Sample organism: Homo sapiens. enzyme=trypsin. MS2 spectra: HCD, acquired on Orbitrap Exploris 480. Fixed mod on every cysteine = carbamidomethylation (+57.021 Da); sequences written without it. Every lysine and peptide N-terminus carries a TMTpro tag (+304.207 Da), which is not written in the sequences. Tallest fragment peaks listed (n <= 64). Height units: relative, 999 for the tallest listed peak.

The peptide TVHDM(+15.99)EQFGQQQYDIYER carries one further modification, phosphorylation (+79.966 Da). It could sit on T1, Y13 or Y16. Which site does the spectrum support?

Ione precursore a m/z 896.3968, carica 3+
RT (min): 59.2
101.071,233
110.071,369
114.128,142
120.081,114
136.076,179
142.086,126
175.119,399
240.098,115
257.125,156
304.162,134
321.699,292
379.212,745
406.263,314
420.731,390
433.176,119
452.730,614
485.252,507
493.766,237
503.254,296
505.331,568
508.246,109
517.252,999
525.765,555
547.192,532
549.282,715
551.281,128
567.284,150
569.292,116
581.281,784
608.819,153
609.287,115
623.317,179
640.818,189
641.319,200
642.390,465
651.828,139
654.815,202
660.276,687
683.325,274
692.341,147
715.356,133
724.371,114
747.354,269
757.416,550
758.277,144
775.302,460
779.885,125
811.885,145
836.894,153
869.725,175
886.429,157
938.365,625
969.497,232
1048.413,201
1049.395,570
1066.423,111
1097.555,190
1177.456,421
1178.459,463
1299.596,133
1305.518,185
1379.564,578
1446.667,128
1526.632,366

Site assignment: Y16 (TVHDM(+15.99)EQFGQQQYDIY(+79.97)ER). Checked against y3 at 547.192, y4 at 660.276 and y5 at 775.302: Y16 fits, no fit for Y13. The observation of b4^2 at 379.212, b6^2 at 517.252 and b7^2 at 581.281 is consistent with Y16 and inconsistent with T1.

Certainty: 99%
Fragment ions:
mz,ion
517.252,b6^2
581.281,b7^2
379.212,b4^2
660.276,y4
938.365,y6
452.730,b5^2
1379.564,y10
1049.395,y7-17
505.331,b2
757.416,b4
547.192,y3
642.390,b3
1178.459,y8-17+i
775.302,y5
1177.456,y8-17
175.119,y1
110.071,Imm-H
1526.632,y11
406.263,b1
321.699,b3^2
683.325,b9^2
747.354,b10^2
101.071,Imm-Q
969.497,b6-64
654.815,b8^2
1048.413,y7-18
1097.555,b7-64
1305.518,y9-17
136.076,Imm-Y
257.125,QQ internal
758.277,y5-17
304.162,y2
120.081,Imm-F
1066.423,y7
508.246,b6-18^2